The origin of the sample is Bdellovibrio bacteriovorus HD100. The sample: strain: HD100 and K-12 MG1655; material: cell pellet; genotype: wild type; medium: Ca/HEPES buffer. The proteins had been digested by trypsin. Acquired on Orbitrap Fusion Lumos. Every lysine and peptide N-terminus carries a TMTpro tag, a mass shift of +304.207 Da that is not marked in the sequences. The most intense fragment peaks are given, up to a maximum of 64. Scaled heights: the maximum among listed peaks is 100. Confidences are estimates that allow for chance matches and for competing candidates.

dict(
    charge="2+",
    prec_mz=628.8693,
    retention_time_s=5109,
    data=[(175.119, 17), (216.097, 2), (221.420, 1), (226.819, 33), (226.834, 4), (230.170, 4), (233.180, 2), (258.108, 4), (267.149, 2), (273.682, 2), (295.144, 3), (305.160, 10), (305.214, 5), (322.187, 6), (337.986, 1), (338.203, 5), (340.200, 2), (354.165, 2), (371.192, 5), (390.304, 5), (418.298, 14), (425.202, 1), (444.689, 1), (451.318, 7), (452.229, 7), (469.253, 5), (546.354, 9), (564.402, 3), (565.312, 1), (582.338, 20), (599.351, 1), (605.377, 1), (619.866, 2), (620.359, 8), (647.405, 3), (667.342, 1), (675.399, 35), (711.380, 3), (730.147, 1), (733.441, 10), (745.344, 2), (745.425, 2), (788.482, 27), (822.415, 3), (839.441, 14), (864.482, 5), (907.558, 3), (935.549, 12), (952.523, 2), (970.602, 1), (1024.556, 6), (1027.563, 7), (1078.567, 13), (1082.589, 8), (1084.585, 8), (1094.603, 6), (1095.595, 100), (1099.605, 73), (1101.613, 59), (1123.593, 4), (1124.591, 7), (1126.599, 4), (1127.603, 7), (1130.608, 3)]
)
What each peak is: y1 at 175.119; y2 at 322.187; y3 at 469.253; y4 at 582.338; y5 at 711.380; y6 at 839.441; b1 at 418.298; b2 at 546.354; b3 at 675.399; b4 at 788.482; b5 at 935.549; y2-NH3 at 305.160; y3-NH3 at 452.229; y4-NH3 at 565.312; y6-NH3 at 822.415; a1 at 390.304; a3 at 647.405; a5 at 907.558; precursor-H2O++ at 619.866; precursor-NH3++ at 620.359; internal QEL at 371.192; cleaved tag at 305.214
Candidate: IQELFFR, probability 99%
Molecular formula: C54[13C]7H94N12[15N]2O14 | Calculated monoisotopic mass: 1255.7249 Da | Matched intensity: 34% | Bond coverage: 6 of 6 | From protein: Lipoprotein-releasing system ATP-binding protein LolD (lolD, Q6MMY0) | Residues the ladder does not order: none